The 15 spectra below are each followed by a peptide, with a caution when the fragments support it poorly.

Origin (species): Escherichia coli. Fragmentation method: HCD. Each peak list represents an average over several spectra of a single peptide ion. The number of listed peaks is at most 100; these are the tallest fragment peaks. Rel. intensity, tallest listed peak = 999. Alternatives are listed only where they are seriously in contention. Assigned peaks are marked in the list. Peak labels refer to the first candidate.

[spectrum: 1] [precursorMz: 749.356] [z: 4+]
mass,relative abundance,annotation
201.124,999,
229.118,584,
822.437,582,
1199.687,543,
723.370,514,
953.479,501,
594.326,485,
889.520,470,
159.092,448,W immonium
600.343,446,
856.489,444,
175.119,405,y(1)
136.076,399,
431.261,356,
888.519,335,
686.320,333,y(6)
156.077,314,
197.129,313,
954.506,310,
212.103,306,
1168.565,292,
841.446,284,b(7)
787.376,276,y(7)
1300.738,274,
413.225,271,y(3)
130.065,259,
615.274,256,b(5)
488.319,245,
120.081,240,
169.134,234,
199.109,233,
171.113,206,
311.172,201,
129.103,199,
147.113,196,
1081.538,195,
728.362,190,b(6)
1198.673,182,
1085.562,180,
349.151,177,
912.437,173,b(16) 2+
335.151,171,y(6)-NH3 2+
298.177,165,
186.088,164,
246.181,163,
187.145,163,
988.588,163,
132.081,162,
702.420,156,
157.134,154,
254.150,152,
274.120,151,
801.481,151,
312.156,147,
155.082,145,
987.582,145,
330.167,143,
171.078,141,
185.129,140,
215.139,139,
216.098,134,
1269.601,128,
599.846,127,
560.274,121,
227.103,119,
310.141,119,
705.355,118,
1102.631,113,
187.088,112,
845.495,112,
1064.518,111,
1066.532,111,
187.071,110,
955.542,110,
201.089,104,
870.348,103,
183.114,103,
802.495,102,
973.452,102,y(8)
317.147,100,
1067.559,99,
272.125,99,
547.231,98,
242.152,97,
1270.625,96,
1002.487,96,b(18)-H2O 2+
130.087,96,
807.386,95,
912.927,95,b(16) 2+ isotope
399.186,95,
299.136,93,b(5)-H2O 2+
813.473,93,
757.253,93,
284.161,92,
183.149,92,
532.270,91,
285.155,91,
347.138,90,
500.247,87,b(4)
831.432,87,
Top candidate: LRDDDILILTADHGC[+57.0215]DPTWTGTDHTR
Certainty: very likely, 90%

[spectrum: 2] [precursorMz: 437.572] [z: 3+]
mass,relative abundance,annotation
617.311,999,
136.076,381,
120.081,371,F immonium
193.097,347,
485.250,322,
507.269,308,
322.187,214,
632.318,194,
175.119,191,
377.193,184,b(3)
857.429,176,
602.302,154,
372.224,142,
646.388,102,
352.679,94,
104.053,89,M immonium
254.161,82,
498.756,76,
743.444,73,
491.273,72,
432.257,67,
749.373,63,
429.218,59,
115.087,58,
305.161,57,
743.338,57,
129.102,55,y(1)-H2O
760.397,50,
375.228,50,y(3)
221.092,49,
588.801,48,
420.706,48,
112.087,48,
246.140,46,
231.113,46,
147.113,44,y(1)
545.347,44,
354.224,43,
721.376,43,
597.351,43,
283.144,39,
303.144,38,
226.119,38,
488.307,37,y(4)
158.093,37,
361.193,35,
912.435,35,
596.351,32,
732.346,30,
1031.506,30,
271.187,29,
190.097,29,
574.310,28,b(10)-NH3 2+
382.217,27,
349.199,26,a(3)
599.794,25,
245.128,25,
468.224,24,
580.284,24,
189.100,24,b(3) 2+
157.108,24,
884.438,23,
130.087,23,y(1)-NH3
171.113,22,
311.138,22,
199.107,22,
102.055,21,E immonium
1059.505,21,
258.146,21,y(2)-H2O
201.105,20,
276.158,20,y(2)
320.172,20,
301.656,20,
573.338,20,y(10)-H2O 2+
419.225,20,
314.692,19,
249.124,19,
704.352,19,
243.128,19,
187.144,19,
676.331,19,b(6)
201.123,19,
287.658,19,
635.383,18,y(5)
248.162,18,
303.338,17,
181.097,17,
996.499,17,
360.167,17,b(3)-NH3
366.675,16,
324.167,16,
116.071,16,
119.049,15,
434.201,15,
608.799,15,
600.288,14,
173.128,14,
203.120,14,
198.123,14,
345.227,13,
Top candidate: M[+15.9949]KTLGEFIVEK
Certainty: very likely, 90%

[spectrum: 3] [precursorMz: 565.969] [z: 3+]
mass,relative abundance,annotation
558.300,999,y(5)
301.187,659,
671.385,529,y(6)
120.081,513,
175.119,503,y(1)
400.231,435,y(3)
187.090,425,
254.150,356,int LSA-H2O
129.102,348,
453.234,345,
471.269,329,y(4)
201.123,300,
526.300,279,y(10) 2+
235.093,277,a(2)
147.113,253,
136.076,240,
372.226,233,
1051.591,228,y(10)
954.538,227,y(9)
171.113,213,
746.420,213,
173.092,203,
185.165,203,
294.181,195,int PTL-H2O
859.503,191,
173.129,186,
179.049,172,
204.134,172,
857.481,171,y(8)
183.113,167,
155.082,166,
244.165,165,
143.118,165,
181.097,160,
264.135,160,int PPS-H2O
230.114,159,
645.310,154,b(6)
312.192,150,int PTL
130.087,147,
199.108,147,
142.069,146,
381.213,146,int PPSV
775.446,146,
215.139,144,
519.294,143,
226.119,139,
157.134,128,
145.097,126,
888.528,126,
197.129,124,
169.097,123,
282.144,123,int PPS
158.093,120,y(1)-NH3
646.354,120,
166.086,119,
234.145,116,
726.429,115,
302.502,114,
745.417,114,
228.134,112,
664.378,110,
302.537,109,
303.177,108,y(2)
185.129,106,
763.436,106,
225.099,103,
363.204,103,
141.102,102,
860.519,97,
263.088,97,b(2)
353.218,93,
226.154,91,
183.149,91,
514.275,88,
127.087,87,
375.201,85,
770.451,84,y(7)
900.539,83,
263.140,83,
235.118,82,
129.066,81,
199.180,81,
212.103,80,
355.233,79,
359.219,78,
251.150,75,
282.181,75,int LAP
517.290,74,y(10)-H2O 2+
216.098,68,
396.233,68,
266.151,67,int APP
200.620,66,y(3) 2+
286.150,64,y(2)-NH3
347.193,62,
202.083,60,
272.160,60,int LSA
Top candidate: MMPTLAPPSVLSAPQR
Certainty: near certain, 99%

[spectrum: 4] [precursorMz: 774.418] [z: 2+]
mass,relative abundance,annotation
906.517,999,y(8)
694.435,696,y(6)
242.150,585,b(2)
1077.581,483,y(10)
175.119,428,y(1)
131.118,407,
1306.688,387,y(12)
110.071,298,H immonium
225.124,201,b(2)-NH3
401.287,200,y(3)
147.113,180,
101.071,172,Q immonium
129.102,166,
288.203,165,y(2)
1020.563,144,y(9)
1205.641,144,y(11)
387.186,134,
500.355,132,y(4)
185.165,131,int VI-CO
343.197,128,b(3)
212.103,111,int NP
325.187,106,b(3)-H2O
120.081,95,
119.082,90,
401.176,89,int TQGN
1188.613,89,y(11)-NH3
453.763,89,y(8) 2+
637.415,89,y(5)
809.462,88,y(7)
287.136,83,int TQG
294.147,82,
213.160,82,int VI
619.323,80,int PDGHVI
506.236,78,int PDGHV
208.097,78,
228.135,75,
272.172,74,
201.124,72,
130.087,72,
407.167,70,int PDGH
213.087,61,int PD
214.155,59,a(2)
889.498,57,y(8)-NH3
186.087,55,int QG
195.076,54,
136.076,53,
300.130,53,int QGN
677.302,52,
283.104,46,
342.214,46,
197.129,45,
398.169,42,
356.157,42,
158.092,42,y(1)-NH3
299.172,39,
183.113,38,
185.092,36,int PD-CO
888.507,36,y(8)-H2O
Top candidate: LQTQGNPDGHVILR
Certainty: near certain, 99%

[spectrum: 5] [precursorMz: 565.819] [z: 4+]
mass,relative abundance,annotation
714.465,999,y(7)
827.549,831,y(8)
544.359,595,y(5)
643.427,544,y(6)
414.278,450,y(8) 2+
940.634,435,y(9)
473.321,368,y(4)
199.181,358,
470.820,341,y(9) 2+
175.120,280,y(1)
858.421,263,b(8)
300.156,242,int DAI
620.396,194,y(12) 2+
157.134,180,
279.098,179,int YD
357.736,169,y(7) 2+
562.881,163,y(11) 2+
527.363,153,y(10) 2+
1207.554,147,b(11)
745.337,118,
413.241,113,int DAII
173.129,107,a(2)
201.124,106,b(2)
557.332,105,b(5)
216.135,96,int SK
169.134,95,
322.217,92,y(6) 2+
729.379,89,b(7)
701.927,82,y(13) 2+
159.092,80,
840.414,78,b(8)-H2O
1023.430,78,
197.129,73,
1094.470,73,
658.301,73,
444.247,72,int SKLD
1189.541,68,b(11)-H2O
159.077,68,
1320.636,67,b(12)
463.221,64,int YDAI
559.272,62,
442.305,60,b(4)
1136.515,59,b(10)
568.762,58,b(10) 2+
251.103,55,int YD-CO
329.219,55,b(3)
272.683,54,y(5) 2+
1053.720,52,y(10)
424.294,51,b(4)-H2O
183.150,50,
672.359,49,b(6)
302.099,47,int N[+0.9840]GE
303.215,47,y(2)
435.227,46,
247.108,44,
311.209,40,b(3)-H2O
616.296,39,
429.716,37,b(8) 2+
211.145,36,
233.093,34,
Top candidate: LSKLDN[+0.9840]GEYDAIILAVAGLKR
Certainty: near certain, 99%

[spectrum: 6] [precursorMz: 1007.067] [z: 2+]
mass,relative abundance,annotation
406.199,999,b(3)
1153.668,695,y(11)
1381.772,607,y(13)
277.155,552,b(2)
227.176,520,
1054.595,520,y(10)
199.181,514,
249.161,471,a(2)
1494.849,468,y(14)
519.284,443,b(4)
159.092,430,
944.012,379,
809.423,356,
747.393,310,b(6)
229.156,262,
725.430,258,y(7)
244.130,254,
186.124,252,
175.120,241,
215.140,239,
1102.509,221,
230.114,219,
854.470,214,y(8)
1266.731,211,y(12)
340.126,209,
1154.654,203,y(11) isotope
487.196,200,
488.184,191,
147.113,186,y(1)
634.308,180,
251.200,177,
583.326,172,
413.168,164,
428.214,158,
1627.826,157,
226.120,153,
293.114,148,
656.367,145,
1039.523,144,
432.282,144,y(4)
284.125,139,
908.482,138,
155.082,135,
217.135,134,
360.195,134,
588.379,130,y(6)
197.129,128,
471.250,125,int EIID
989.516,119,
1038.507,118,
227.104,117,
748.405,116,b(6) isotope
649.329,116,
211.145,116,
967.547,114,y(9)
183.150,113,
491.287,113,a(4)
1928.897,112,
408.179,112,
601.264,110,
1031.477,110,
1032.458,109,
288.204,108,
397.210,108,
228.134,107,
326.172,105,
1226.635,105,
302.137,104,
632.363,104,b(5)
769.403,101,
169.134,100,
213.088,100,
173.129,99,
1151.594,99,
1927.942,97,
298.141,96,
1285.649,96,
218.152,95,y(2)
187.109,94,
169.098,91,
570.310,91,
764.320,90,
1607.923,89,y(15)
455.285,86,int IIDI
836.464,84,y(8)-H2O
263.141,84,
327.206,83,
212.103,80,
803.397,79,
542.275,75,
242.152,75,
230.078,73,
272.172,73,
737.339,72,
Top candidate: LYEIIDIVSLEHGVTLAK
Certainty: near certain, 99%

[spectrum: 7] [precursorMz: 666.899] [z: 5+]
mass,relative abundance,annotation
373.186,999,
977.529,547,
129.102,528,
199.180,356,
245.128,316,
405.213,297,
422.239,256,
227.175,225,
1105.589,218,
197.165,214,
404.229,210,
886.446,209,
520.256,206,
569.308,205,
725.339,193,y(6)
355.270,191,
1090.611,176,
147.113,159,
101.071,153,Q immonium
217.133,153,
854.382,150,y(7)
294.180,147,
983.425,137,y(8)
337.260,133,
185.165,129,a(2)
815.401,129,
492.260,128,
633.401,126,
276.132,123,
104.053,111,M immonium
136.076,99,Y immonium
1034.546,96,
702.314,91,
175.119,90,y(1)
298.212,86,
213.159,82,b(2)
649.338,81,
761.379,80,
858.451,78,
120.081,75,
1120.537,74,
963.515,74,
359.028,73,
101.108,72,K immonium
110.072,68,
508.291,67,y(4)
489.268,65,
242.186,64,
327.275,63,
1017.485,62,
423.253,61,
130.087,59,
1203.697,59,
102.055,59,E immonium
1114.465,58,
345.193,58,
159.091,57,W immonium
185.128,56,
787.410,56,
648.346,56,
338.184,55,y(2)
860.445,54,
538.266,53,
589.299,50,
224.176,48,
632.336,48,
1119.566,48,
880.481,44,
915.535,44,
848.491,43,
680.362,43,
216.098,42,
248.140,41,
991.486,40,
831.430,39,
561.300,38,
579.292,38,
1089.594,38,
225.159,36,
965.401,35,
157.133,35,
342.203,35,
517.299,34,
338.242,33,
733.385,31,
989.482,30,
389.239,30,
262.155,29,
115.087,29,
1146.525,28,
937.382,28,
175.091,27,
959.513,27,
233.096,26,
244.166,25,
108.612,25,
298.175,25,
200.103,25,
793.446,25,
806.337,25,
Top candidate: LVN[+0.9840]QDGGENWAKIRDEMGMAMEEGC[+57.0215]GIYR
Certainty: toss-up, 45%
Alternatives: LVNQDGGEN[+0.9840]WAKIRDEMGMAMEEGC[+57.0215]GIYR - toss-up, 40%
The site of the modification is ambiguous.

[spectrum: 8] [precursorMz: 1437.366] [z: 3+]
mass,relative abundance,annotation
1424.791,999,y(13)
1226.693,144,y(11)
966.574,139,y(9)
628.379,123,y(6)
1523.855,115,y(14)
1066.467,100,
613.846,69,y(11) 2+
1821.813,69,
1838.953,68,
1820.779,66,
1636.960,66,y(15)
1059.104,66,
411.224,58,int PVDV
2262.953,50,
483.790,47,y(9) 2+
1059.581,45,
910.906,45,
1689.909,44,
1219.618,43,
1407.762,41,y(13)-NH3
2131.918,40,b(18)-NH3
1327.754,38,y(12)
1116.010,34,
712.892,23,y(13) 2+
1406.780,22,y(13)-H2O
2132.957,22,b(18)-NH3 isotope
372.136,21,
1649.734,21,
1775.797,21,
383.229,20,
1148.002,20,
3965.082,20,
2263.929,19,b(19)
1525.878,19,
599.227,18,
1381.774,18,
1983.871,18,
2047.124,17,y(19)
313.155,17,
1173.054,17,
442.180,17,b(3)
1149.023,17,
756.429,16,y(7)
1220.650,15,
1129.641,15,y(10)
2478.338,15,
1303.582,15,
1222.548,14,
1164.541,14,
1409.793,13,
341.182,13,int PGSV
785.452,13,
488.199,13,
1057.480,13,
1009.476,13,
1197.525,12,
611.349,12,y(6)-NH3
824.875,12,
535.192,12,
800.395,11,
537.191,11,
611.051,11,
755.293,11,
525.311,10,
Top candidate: MFYPC[+57.0215]N[+0.9840]YGYIN[+0.9840]HTLSLDGDPVDVLVPTPYPLQPGSVIR
Certainty: very likely, 90%

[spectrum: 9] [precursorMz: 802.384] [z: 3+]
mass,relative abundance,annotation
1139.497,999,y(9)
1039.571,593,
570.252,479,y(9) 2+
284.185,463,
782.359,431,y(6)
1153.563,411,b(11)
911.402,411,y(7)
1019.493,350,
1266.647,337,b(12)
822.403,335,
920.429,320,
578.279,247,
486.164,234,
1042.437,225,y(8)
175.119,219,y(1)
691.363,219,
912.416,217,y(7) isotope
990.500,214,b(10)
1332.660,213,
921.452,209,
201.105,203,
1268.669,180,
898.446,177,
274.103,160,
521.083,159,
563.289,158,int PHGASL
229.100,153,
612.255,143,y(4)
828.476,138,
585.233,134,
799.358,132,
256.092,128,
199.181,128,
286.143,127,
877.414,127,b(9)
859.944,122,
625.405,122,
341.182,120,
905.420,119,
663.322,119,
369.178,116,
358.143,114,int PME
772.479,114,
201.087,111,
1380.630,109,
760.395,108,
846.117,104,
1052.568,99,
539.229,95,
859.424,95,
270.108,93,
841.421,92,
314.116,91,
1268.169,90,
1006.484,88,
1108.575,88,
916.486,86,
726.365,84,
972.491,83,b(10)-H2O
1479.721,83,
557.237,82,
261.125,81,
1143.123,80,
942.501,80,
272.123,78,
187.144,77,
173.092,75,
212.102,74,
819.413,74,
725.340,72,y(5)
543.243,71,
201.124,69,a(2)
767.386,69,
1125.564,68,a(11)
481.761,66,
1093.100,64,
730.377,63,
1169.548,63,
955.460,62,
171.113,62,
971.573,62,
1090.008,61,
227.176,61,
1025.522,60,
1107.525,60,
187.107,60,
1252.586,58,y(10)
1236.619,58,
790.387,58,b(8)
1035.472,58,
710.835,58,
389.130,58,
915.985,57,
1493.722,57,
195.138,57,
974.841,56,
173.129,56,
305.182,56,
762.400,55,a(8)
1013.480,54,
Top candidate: LN[+0.9840]AQPHGASLYLPMEGLNC[+57.0215]YR
Certainty: near certain, 99%

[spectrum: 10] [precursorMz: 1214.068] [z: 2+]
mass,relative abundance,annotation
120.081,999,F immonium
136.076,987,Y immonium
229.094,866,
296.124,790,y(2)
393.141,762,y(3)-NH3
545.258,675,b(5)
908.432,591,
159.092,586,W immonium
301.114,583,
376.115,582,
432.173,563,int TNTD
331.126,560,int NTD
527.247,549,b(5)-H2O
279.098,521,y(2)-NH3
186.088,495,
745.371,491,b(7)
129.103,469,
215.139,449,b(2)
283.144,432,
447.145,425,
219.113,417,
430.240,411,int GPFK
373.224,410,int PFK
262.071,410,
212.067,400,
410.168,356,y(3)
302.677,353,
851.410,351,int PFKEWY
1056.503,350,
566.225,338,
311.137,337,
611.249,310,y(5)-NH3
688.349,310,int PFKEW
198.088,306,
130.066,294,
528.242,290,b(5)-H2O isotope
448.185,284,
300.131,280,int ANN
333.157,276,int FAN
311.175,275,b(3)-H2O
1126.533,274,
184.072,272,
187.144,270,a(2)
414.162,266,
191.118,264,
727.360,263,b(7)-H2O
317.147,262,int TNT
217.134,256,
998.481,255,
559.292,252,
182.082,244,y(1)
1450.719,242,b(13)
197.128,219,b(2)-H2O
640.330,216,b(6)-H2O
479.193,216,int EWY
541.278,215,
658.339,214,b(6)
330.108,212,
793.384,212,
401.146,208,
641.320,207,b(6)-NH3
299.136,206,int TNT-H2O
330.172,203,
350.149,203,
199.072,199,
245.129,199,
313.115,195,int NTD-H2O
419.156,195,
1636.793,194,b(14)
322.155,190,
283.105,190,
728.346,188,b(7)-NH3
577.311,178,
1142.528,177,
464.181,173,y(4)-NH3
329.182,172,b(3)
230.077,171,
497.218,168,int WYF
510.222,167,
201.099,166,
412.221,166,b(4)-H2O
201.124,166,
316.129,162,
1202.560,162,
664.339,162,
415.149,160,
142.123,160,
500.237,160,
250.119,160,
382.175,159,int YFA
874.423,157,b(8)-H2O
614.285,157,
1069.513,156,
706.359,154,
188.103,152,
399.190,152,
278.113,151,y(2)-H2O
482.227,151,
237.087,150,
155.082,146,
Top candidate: LTNTDLSFGPFKEWYFANNY
Certainty: near certain, 99%

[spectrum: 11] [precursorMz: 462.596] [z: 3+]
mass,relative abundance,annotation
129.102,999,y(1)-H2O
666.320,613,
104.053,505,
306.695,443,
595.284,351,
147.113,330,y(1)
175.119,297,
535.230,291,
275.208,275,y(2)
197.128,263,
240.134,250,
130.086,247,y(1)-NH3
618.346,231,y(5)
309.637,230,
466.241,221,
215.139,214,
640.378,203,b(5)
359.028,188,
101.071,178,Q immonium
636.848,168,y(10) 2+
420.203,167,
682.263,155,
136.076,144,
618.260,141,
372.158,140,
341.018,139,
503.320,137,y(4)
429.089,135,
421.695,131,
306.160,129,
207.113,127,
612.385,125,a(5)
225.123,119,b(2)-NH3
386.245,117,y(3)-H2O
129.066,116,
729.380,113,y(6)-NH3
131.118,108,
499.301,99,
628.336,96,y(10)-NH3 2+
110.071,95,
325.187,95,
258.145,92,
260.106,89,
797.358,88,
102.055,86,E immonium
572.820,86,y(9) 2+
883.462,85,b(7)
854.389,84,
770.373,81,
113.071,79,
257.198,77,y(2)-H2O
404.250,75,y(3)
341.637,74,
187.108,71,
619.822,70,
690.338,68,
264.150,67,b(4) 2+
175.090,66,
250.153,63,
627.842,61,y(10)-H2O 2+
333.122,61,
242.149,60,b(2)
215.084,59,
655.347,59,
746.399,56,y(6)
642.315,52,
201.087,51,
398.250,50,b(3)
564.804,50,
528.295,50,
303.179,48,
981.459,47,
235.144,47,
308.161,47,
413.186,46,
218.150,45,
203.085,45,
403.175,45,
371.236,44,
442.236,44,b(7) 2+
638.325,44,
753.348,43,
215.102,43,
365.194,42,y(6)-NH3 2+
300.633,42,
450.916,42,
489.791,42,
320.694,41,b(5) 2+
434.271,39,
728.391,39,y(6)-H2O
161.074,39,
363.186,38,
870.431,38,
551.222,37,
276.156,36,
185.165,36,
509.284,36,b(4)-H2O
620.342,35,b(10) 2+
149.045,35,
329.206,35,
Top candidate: LQREIQDVEKK
Certainty: near certain, 99%

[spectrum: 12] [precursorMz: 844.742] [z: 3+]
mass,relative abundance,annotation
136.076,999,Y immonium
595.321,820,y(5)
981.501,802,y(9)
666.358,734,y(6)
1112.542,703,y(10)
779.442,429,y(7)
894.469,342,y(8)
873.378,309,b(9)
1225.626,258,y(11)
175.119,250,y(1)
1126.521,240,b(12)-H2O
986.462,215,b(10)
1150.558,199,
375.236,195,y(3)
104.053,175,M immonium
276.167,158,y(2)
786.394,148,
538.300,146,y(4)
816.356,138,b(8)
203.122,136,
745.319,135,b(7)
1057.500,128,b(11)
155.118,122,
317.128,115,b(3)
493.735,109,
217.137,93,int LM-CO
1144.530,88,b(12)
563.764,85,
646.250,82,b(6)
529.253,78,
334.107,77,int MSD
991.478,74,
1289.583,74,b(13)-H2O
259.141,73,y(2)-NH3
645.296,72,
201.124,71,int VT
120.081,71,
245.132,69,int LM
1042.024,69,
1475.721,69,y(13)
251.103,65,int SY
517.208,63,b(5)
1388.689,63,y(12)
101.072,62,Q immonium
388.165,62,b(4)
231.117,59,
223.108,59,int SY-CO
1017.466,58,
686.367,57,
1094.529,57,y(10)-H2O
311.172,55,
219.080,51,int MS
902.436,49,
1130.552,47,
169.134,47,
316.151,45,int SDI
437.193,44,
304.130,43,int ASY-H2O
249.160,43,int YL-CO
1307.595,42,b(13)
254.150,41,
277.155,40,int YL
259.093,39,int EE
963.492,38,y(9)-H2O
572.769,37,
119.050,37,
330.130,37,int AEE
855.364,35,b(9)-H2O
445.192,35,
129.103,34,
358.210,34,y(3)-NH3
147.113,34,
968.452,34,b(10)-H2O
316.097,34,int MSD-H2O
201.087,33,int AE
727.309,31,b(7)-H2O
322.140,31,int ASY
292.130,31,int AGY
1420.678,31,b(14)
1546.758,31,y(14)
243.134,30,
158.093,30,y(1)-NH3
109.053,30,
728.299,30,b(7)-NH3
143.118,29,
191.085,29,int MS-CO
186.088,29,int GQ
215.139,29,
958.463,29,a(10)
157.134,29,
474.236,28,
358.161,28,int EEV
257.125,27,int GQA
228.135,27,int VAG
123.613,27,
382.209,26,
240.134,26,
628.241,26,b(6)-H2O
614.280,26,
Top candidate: MGQAEEVAGLASYLMSDIAGYVTR
Certainty: near certain, 99%

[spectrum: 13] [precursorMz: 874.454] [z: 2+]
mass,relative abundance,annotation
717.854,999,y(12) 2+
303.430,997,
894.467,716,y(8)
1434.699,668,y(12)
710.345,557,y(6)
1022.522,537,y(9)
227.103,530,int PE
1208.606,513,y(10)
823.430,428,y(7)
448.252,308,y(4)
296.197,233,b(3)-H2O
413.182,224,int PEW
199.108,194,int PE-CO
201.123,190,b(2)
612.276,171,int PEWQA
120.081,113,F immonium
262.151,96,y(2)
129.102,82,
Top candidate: LSLPEWQAIFDSVSR
Certainty: near certain, 99%

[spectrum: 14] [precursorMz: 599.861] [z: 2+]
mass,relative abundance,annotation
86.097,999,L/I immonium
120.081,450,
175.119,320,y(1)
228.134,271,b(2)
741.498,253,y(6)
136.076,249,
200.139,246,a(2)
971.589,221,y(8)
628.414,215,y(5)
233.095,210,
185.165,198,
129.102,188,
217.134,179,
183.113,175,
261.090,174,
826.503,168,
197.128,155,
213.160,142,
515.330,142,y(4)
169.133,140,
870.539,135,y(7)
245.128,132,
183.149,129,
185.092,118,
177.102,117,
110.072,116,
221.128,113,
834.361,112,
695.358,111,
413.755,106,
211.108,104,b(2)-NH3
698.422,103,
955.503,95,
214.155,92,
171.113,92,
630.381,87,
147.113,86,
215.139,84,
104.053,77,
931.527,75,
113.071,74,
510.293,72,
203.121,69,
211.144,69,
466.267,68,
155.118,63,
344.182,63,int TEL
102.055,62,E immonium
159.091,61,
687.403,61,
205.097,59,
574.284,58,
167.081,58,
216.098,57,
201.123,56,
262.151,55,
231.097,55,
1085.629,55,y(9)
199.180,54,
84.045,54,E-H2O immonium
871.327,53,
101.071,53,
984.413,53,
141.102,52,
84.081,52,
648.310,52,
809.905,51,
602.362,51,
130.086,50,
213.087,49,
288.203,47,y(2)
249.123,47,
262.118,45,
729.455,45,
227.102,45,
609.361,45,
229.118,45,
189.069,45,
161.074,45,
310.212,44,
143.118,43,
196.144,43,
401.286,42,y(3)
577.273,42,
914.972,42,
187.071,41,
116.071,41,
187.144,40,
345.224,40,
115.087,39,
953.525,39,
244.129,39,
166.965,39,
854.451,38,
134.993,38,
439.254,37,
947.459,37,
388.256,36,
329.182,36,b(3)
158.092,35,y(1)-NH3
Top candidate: LNTELLNLLR
Certainty: near certain, 99%

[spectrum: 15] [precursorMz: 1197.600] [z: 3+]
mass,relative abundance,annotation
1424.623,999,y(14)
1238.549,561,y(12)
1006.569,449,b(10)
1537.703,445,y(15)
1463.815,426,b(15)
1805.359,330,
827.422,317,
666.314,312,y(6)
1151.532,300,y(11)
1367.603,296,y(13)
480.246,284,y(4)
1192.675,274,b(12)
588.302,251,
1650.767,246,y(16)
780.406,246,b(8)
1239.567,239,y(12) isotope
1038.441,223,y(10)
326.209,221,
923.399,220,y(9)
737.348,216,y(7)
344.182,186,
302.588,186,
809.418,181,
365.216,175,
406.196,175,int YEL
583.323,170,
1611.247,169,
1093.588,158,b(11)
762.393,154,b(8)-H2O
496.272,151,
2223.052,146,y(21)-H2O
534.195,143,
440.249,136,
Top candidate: LVSGGHTQLISVTGIGQYELLGESIDDAAGEAFDK
Certainty: very likely, 90%